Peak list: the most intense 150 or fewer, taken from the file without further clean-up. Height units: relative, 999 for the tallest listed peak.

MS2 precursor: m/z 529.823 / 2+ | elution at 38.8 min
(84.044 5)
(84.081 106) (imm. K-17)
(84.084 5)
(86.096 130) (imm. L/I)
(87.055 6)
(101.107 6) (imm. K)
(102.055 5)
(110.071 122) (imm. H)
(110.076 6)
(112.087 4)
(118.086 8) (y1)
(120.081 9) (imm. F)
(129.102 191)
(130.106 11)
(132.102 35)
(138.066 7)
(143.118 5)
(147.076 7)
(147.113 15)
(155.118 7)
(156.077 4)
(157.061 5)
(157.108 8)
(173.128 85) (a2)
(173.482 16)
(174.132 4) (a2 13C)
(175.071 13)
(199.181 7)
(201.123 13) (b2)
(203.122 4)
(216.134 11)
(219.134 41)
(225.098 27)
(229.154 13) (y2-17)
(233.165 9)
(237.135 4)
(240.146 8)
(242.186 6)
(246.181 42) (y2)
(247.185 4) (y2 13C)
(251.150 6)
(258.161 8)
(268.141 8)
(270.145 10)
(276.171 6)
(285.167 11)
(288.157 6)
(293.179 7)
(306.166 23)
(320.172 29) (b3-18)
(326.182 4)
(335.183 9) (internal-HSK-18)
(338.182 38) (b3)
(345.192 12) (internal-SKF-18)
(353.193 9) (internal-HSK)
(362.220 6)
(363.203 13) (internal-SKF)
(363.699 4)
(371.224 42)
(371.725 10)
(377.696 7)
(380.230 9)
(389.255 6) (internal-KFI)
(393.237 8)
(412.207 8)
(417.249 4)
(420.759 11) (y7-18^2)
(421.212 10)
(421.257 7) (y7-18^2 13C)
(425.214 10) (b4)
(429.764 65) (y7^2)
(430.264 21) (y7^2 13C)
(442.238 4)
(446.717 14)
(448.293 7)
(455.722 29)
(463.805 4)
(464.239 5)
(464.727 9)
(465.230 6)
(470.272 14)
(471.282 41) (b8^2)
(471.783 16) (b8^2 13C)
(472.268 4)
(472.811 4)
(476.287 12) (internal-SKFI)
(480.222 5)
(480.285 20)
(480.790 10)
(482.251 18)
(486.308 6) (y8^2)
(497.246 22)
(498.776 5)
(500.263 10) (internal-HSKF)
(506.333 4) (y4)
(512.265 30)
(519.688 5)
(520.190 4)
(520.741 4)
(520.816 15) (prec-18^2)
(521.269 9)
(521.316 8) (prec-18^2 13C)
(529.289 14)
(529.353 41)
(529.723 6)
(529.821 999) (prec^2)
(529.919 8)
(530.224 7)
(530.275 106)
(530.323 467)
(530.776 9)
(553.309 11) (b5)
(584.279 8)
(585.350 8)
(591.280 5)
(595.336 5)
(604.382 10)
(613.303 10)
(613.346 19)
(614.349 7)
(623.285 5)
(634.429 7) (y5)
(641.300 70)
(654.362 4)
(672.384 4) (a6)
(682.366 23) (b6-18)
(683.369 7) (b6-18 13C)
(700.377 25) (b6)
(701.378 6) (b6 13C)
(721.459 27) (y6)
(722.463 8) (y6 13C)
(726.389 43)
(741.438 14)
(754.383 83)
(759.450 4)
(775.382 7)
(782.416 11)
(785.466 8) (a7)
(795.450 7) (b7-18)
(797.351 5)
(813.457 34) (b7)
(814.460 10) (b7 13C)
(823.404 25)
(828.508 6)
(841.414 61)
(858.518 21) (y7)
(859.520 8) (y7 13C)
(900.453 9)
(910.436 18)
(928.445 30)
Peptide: SLHSKFIKV
Assignment confidence: very high
Monoisotopic mass: 1057.6284 Da; Intensity explained: 51%; Cleavages seen: 8 of 8; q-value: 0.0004; Protein match: Forkhead box protein O4 (FOXO4, P98177); Protein positions: 159-167; Observed mass: 1057.631 Da

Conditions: Taxon: Homo sapiens. Experimental condition: run type: fraction series; strain: SK-N-MC expressing HLA-A*02:01; material: cells; health: Ewing sarcoma; treatment: interferon gamma; dose: 100 IU/mL; time: 24 h; extract: HLA class I peptides (bb7.2 immunoprecipitation); fraction: 8. Note that the peptides were measured with no protease digestion. These are HCD spectra acquired on Orbitrap Fusion.